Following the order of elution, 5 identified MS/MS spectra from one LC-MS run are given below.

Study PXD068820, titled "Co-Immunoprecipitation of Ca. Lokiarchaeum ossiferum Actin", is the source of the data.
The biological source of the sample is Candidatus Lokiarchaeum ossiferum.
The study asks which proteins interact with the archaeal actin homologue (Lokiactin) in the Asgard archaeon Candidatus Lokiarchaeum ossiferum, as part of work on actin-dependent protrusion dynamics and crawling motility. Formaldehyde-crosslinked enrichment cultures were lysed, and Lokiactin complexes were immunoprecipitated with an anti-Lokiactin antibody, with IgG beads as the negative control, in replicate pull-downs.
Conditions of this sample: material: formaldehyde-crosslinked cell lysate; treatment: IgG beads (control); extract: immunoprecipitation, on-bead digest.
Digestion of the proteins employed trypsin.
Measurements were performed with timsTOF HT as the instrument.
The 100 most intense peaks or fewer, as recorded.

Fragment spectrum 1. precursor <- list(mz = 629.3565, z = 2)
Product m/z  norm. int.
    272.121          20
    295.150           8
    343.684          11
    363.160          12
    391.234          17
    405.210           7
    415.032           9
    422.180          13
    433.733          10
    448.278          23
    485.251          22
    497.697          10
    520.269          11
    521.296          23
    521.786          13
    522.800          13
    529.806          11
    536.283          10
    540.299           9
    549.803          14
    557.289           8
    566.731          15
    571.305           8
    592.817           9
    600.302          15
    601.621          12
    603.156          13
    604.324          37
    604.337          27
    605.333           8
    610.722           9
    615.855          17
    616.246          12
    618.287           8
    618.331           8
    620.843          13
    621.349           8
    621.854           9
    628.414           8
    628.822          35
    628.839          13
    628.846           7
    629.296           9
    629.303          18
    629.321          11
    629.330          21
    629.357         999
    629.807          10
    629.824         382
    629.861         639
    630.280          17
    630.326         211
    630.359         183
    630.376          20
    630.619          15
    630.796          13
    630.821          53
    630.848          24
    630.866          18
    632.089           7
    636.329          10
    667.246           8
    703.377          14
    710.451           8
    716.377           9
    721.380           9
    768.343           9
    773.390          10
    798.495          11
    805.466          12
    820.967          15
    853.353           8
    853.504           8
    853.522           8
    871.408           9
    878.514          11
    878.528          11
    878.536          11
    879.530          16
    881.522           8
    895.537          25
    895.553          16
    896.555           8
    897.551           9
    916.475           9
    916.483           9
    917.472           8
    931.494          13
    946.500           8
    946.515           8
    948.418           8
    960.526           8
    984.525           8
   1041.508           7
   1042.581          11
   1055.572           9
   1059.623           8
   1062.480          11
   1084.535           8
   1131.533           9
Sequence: AQYPASIRPVR
Estimated probability: 0.95
Precursor neutral mass: 1256.698 Da
Labelled peaks:
precursor²⁺: 629.357
precursor²⁺+i: 629.861
precursor²⁺+2i: 630.359
y8²⁺: 448.278
y9-NH3²⁺: 521.296
y7-NH3²⁺: 391.234
y8: 895.553
precursor-NH3²⁺: 620.843
b3: 363.160
y9²⁺: 529.806
y8-NH3: 878.514
y7: 798.495
precursor-NH3²⁺+2i: 621.854
b9: 984.525
precursor-NH3²⁺+i: 621.349
y8+i: 896.555
b6: 618.287

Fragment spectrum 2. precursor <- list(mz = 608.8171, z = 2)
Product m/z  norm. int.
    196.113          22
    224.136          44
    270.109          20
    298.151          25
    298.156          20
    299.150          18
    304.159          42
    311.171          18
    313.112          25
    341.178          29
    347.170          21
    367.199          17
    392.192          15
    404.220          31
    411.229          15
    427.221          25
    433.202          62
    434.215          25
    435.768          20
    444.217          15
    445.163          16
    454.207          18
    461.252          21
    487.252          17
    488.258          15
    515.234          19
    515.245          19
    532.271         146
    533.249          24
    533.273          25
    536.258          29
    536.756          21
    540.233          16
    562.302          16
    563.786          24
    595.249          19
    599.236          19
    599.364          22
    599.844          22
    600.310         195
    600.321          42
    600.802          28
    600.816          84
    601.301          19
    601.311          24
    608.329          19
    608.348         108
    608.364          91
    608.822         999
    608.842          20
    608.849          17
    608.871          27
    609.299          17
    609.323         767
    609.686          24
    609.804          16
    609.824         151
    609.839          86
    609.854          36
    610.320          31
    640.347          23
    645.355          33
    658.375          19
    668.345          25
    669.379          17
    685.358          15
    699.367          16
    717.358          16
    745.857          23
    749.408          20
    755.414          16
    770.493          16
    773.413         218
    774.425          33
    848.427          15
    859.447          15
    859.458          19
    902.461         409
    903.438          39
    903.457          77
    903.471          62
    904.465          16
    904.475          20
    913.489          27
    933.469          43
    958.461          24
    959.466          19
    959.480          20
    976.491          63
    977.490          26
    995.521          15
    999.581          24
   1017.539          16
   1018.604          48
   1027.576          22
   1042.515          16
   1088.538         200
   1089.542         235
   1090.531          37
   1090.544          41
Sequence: KWEQLVEER
Estimated probability: 0.99
Precursor neutral mass: 1215.620 Da
Labelled peaks:
precursor²⁺: 608.822
y7: 902.461
y8+i: 1089.542
y6: 773.413
y8: 1088.538
precursor-NH3²⁺: 600.310
y4: 532.271
precursor-NH3²⁺+i: 600.816
y7+i: 903.457
y7+i: 903.471
y3: 433.202
y2: 304.159
y8+2i: 1090.544
y5: 645.355
y8-NH3²⁺: 536.258
b7: 913.489
y4+i: 533.273
b5-NH3: 668.345
y8-NH3²⁺+i: 536.756
b2-NH3: 298.156
y7+2i: 904.475
y4-NH3: 515.245
y7+2i: 904.465
y6-H2O: 755.414
b8: 1042.515
b3: 444.217
b5: 685.358

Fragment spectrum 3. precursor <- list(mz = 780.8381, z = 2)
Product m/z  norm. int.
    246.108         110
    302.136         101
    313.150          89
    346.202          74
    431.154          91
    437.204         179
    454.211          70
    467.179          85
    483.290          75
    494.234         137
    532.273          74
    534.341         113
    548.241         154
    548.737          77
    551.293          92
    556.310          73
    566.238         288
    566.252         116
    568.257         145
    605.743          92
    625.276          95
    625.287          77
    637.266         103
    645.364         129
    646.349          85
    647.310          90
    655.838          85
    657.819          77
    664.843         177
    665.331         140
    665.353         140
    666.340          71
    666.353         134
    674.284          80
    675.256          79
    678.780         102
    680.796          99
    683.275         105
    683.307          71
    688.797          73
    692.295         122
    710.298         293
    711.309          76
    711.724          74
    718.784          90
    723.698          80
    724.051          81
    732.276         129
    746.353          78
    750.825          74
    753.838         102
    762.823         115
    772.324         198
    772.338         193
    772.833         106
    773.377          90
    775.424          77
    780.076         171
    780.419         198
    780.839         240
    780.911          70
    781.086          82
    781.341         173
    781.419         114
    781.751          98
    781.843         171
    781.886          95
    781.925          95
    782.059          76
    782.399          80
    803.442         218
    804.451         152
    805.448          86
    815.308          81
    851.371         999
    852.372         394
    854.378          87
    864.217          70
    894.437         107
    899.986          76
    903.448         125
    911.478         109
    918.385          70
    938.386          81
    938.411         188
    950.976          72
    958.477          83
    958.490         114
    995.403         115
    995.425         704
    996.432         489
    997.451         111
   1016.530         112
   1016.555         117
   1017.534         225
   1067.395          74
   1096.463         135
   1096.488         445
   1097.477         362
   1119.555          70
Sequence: VSDYTGSPEMFDGR
Estimated probability: 0.99
Precursor neutral mass: 1559.662 Da
Labelled peaks:
y7: 851.371
y9: 995.425
y9+i: 996.432
y7+i: 852.372
b7: 710.298
precursor²⁺: 780.839
precursor-NH3²⁺: 772.324
y8: 938.411
precursor²⁺+i: 781.341
precursor²⁺+2i: 781.843
b5-H2O: 548.241
y4: 494.234
y10: 1096.463
b7-H2O: 692.295
b5: 566.252
internal TGS: 246.108
y12-H2O²⁺: 678.780
b3: 302.136
y5: 625.276
internal SDYT: 467.179
b9-H2O: 918.385

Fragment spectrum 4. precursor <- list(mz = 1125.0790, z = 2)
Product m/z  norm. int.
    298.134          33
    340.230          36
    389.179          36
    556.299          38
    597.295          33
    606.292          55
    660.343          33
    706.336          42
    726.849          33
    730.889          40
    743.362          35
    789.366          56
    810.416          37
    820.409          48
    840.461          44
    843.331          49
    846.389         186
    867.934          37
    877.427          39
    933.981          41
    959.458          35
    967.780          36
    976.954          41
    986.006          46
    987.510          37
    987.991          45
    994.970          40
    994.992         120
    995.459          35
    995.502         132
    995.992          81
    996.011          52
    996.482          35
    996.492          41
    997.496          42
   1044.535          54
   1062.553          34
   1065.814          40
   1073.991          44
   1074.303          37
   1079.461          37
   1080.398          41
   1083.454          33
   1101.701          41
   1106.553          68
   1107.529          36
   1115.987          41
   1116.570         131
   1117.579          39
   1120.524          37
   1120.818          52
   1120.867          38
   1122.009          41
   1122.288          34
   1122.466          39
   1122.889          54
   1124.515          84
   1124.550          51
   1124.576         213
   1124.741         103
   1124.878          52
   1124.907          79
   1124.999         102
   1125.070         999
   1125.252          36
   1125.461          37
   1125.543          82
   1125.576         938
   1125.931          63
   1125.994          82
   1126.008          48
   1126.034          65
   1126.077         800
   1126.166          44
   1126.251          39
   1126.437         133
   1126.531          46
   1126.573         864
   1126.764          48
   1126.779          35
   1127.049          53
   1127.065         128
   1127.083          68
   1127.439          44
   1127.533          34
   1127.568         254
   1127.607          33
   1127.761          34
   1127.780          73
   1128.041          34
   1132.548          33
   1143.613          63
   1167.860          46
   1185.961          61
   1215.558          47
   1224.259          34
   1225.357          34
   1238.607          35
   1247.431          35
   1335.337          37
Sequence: LFPVDSLSQGVFIGGTC[+57.0215]QAPR
Estimated probability: 0.90
Precursor neutral mass: 2248.143 Da
Labelled peaks:
precursor²⁺: 1125.070
y8: 846.389
y19²⁺+i: 995.502
precursor-NH3²⁺: 1116.570
y19²⁺: 994.992
y10: 1106.553
b11: 1143.613
y7: 789.366
b10: 1044.535
y19²⁺+2i: 996.011
y19-H2O²⁺: 986.006
b9: 987.510
y9: 959.458

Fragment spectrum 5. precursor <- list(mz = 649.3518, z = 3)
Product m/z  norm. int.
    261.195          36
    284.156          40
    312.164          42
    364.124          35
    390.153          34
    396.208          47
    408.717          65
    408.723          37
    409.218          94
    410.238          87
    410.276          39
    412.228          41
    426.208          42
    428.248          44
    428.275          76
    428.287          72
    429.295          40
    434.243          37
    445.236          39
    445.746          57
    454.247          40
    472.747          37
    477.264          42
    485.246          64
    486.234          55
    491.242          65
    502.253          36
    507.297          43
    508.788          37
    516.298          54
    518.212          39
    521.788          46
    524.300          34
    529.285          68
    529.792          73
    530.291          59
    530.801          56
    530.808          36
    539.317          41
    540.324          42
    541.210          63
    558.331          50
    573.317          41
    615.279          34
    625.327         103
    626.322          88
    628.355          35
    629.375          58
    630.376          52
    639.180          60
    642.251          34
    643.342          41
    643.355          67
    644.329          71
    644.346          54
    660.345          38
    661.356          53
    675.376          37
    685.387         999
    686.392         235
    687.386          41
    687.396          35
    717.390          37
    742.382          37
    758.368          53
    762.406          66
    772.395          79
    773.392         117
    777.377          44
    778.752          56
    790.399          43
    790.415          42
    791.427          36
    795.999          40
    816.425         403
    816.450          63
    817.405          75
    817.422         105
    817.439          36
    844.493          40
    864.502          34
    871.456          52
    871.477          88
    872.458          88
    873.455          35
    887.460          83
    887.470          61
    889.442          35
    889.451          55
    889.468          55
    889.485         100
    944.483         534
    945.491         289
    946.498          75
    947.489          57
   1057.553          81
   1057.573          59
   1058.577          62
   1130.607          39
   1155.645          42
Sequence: NTLINSFVIGAMGAEPALK
Estimated probability: 0.99
Precursor neutral mass: 1945.034 Da
Labelled peaks:
y7: 685.387
y10: 944.483
y8: 816.425
y10+i: 945.491
y7+i: 686.392
b7-NH3: 773.392
y8+i: 817.422
b6-H2O: 625.327
b8: 889.485
b6-NH3: 626.322
b8-NH3: 872.458
b8-H2O: 871.477
b7-H2O: 772.395
y10+2i: 946.498
y4: 428.287
y11²⁺: 529.285
y13-H2O²⁺: 643.355
y8²⁺: 408.717
y11+i: 1058.577
y9: 887.470
y11: 1057.573
internal LINS: 428.248
b7: 790.415
b6: 643.342
y5-H2O: 539.317
y4-H2O: 410.276
b11: 1130.607
y10²⁺: 472.747
y6: 628.355
y7+2i: 687.396
b8-NH3+i: 873.455